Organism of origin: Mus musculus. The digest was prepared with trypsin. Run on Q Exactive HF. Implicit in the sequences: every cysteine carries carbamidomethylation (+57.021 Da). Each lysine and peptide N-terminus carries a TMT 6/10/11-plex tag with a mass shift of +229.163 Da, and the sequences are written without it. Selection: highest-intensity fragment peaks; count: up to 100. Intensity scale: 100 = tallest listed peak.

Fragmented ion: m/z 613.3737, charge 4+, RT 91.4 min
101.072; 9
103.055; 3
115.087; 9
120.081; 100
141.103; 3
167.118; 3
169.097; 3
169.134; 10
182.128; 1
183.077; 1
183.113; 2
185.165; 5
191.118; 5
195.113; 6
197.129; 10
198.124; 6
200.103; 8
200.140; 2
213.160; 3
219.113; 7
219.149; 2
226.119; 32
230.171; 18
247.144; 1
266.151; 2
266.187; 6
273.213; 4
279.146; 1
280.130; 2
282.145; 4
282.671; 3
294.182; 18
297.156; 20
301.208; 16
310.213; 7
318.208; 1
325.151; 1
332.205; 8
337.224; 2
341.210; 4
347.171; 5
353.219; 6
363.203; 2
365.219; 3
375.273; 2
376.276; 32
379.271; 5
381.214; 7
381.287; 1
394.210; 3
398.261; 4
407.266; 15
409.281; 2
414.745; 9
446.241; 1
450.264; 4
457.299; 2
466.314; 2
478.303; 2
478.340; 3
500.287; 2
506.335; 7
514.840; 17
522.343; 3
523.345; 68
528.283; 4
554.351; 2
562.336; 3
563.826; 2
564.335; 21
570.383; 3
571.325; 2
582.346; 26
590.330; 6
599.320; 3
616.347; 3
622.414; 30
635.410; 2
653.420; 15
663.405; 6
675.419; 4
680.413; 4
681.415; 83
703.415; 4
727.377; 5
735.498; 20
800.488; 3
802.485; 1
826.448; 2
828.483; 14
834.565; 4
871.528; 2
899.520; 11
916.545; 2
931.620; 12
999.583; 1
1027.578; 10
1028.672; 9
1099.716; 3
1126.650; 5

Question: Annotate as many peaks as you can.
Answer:
101.07: immonium Q
120.08: immonium F
141.10: int(AP-CO)
167.12: int(PP-CO)
169.10: int(AP)
169.13: int(VP-CO)
185.17: int(VL-CO)
191.12: int(FA-CO)
195.11: int(PP)
197.13: int(VP)
198.12: int(PQ-CO)
200.10: int(AQ)
213.16: int(VL)
219.11: int(FA)
219.15: int(VF-CO)
226.12: int(PQ)
230.17: cleaved tag
247.14: int(VF)
266.15: int(APP)
273.21: a(1)
282.15: int(PPS)
294.18: int(PPV)
297.16: int(PQA)
301.21: b(1)
310.21: int(PVL)
347.17: int(FAQ)
365.22: int(APPV)
376.28: y(1)
381.21: int(PPSV)
394.21: int(PQAP)
398.26: b(2)
407.27: int(PPVL)
409.28: int(PVLV)
446.24: int(VFAQ)
466.31: y(6)^2+
506.34: int(PPVLV)
514.84: y(7)^2+
523.35: y(2)
528.28: int(PPSVF)
554.35: a(4)
564.34: b(4)-H2O
582.35: b(4)
590.33: int(PQAPPV)
599.32: int(PPSVFA)
622.41: y(3)
653.42: a(5)
663.41: b(5)-H2O
681.42: b(5)
735.50: y(4)
800.49: a(6)
828.48: b(6)
834.57: y(5)
871.53: a(7)
899.52: b(7)
931.62: y(6)
999.58: a(8)
1027.58: b(8)
1028.67: y(7)
1099.72: y(8)
1126.65: b(9)

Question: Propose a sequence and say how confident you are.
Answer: APPSVFAQVPQAPPVLVFK
Reliability: very strong, 99%